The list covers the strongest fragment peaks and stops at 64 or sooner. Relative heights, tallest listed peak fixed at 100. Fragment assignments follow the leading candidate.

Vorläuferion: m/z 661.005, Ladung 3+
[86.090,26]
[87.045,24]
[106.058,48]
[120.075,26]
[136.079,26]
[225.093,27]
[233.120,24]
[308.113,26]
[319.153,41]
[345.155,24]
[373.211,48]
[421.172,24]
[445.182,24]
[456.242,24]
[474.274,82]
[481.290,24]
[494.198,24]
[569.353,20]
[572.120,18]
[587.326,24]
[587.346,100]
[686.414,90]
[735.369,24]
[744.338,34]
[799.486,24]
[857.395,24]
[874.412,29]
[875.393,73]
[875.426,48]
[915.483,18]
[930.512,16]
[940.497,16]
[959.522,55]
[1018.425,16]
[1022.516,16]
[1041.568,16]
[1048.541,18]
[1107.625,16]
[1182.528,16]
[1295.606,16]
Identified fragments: y4 (474.274); y5 +L (587.346); y6 +V (686.414); y8 +C(cam)L (959.522); b8 (875.426); b10 +FC(cam) (1182.528); b11 +L (1295.606); y5-18 (569.353); b7-18 (744.338); b8-18 (857.395); Imm-Y (136.079)
Suggested sequence: LSEDPYGIFC(cam)LVLTPTR
Probability: 0.90
Modifications: carbamidomethylation on C10
Elemental formula: C90H141N21O27S
Backbone bonds with an ion: 6 of 16
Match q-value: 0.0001
Source protein: Probable ATP-dependent RNA helicase DDX49 (DDX49, Q9Y6V7)
Organism: Homo sapiens

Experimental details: Origin (species): Homo sapiens. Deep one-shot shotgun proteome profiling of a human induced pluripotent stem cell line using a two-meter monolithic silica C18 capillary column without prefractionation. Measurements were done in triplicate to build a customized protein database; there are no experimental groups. Conditions of this sample: strain: induced pluripotent stem cell line 606A1, passage 46; material: cell lysate. Proteolytic enzyme: trypsin. Which instrument? TripleTOF 5600.